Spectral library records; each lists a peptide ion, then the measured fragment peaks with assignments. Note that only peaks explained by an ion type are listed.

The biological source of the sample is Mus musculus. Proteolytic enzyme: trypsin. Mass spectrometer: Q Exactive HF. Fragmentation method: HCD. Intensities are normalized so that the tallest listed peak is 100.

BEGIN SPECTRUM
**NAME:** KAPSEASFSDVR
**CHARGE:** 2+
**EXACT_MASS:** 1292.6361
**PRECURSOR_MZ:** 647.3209
mass|Abundance|ion
1165.549|17|y_11
1094.506|51|y_10
1020.460|5|b_10
997.454|37|y_9
910.427|22|y_8
781.378|23|y_7
710.343|22|y_6
623.311|11|y_5
547.758|20|y_10^2
385.170|12|int APSE
314.133|12|int PSE
296.125|9|int PSE-H2O
288.117|5|int SEA
274.186|100|y_2
217.080|10|int SE
200.138|5|b_2
185.091|19|int PS
183.111|5|b_2-NH3
182.128|4|b_2-H2O
175.118|43|y_1
169.096|12|int AP
158.091|3|y_1-NH3
157.096|13|int PS-CO
141.102|10|int AP-CO
120.081|4|F immonium
END SPECTRUM
Reliability: almost certain

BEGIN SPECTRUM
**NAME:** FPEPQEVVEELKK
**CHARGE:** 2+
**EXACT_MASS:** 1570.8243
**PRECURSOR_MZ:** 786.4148
mass|Abundance|ion
1327.706|8|y_11
1198.659|73|y_10
1101.611|7|y_9
1055.488|8|b_9
973.555|10|y_8
745.444|8|y_6
646.379|6|y_5
599.833|29|y_10^2
454.227|18|int PQEV
374.168|33|b_3
358.161|7|int VEE
355.160|20|int EPQ
337.149|10|int EPQ-H2O
275.207|17|y_2
245.128|50|b_2
217.133|56|a_2
147.112|45|y_1
130.086|34|y_1-NH3
129.102|100|y_1-H2O
120.080|64|F immonium
END SPECTRUM
Reliability: almost certain

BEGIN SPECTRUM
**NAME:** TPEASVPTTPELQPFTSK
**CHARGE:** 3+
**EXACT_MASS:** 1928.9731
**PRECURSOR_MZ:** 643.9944
mass|Abundance|ion
1046.544|41|y_9
820.451|39|y_7
707.368|10|y_6
690.345|10|y_6-NH3
585.283|32|b_6
579.313|79|y_5
567.273|55|b_6-H2O
523.780|9|y_9^2
335.191|11|y_3
298.137|30|int PEA
234.143|22|y_2
216.135|8|y_2-H2O
199.107|48|b_2
181.096|24|b_2-H2O
171.112|32|a_2
147.112|69|y_1
130.086|39|y_1-NH3
129.102|100|y_1-H2O
120.080|88|F immonium
END SPECTRUM
Reliability: almost certain